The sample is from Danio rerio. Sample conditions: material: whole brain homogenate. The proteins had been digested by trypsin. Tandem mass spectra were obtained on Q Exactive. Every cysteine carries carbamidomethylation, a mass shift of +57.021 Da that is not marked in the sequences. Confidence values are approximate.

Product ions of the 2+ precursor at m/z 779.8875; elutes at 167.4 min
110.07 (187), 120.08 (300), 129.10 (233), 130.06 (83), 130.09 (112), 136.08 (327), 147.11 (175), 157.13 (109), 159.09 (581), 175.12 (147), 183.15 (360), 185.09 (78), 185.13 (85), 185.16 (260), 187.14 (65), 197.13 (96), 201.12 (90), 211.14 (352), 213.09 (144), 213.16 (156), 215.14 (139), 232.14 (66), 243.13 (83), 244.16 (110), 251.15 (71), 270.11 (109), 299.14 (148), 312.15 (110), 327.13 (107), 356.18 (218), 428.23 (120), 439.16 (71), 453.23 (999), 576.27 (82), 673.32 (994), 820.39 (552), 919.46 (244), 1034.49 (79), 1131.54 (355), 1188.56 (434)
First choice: LAWGPDVFPGGTEGR
Estimated probability: 0.99
Competing matches: none close
PTMs: none
Molecular formula: C71H103N19O21
Mass error: +1.8 ppm
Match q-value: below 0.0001
Source protein: Proline-rich coiled-coil 2A (prrc2a, A0A2R8PXX5)
Order not fixed by the main ion series: L1-A2, G10-E13
Marked peaks:
110.07 187 ?
120.08 300 F immonium
129.10 233 ?
130.06 83 ?
130.09 112 ?
136.08 327 ?
147.11 175 ?
157.13 109 a2
159.09 581 W immonium
175.12 147 y1
183.15 360 ?
185.09 78 PD-CO internal
185.13 85 b2
185.16 260 ?
187.14 65 ?
197.13 96 ?
201.12 90 ?
211.14 352 ?
213.09 144 PD internal
213.16 156 ?
215.14 139 ?
232.14 66 y2
243.13 83 ?
244.16 110 ?
251.15 71 ?
270.11 109 GPD internal
299.14 148 ?
312.15 110 PDV internal
327.13 107 ?
356.18 218 ?
428.23 120 b4
439.16 71 ?
453.23 999 ?
576.27 82 y6
673.32 994 y7
820.39 552 y8
919.46 244 y9
1034.49 79 y10
1131.54 355 y11
1188.56 434 y12